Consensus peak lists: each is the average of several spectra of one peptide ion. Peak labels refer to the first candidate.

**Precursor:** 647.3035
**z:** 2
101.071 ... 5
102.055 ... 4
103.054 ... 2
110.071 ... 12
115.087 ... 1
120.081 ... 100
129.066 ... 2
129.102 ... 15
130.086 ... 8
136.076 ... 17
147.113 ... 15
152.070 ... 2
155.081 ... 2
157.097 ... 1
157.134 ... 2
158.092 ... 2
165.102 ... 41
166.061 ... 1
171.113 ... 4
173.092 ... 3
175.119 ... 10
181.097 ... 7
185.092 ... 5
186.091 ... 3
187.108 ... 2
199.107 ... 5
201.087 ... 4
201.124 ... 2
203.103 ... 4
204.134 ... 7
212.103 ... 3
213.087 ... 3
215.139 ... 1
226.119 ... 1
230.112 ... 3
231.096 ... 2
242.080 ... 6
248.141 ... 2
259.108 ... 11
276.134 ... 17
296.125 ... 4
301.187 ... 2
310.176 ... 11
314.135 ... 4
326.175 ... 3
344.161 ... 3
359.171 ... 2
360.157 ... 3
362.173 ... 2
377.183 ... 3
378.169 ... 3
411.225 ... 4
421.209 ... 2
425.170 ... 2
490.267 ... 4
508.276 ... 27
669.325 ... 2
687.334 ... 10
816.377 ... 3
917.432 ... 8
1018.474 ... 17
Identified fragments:
- 101.071: Q immonium
- 102.055: E immonium
- 120.081: F immonium
- 129.102: y1-H2O
- 130.086: y1-NH3
- 136.076: Y immonium
- 147.113: y1
- 171.113: int PT-CO
- 181.097: int PT-H2O
- 185.092: int TT-H2O
- 199.107: int PT
- 203.103: int TT
- 212.103: int QT-H2O
- 213.087: int TE-H2O
- 230.112: int QT
- 231.096: int TE
- 248.141: a2
- 259.108: b2-NH3
- 276.134: b2
- 310.176: y2
- 344.161: int PTY-H2O
- 359.171: b3-H2O
- 360.157: b3-NH3
- 362.173: int PTY
- 377.183: b3
- 378.169: int Y(+15.99)PT
- 411.225: y3
- 490.267: y4-H2O
- 508.276: y4
- 669.325: y5-H2O
- 687.334: y5
- 816.377: y6
- 917.432: y7
- 1018.474: y8
Suggested sequence: FQTTEY(+15.99)PTYK 0.99
Mods: oxidation on Y6
Molecular formula: C60H84N12O20
Explained intensity: 73%
Protein: Outer membrane protein X (ompX, P0A917)
Taxon: Escherichia coli
Order not fixed by the main ion series: F1-Q2

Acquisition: The sample was obtained from Escherichia coli. Peptide fragmentation: HCD.